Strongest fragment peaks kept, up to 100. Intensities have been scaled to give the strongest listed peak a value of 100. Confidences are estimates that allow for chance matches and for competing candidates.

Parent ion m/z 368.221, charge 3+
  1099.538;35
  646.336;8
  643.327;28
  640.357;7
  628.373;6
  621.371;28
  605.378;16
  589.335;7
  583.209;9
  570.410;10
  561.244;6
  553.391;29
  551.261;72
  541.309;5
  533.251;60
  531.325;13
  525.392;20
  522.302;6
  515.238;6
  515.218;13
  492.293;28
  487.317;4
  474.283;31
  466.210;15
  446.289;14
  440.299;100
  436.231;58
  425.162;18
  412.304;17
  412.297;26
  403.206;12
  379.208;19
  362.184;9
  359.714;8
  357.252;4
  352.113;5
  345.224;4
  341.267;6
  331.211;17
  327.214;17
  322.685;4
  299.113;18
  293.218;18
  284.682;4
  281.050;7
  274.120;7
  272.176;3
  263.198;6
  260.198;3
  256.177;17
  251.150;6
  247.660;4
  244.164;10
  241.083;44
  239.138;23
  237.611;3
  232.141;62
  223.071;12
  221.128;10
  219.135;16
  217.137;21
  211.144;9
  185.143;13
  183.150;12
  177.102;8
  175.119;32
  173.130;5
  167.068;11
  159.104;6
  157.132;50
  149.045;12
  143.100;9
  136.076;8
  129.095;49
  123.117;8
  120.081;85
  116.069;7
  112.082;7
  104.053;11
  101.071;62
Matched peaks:
440.299 → b4
120.081 → b2-NH3(2+)
232.141 → y2
533.251 → y5-NH3
436.231 → y4
175.119 → y1
553.391 → b5
379.208 → y3
412.304 → a4
256.177 → b2
362.184 → y3-NH3
646.336 → y6-NH3
341.267 → a3
Possible identities:
1) VRIAINGFGR, probability 99%
Elemental formula: C49H83N17O12; Calculated monoisotopic mass: 1101.6407 Da; Intensity explained: 33%; Bonds covered: 7 of 9

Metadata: Protein cleavage by trypsin.